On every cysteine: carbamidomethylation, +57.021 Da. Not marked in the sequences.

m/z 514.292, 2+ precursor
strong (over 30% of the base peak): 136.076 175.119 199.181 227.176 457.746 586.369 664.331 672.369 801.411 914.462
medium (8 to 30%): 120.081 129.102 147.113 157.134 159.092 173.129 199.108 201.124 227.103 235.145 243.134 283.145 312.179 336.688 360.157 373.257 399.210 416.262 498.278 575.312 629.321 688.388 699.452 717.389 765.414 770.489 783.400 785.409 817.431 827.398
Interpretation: no reliable match

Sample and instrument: The peptides come from proteins digested with trypsin. The experiment used Orbitrap Fusion Lumos as its mass spectrometer.